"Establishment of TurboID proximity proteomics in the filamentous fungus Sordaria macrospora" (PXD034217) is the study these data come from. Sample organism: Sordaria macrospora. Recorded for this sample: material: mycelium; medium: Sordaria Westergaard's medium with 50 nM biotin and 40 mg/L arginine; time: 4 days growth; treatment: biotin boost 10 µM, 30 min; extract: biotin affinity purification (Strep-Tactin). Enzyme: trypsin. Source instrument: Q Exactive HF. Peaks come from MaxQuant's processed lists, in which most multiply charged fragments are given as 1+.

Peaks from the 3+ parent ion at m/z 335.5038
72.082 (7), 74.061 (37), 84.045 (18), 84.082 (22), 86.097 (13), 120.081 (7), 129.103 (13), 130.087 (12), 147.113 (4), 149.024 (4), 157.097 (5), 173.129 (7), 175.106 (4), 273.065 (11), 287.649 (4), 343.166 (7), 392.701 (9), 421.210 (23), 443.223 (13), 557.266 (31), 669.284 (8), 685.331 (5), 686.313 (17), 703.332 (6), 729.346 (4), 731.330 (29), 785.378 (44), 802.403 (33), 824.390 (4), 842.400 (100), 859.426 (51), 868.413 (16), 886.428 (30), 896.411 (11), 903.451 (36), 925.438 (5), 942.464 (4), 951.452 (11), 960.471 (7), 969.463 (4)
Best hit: TTVEYLIK with a calcium ion in place of two protons (+37.947 Da); the site is not settled
Confidence in the match: 90%
Protein match: Biotin carboxylase (SMACR_09567, A0A8S8ZG96)
Measured neutral mass: 1003.490 Da
Assignments: y(6)-NH3 (785.38), y(1)^2 (74.06), y(7) (903.45), y(6) (802.40), y(7)-NH3 (886.43), immonium K-NH3 (84.08), y(5)-NH3 (686.31), y(1)-H2O (129.10), y(7)-H2O^2 (443.22), immonium L/I (86.10), y(1)-NH3 (130.09), y(6)-H2O^2 (392.70), y(5)-H2O^2 (343.17), immonium V (72.08), y(5) (703.33), y(5)-H2O (685.33), y(1) (147.11), a(2) (175.11)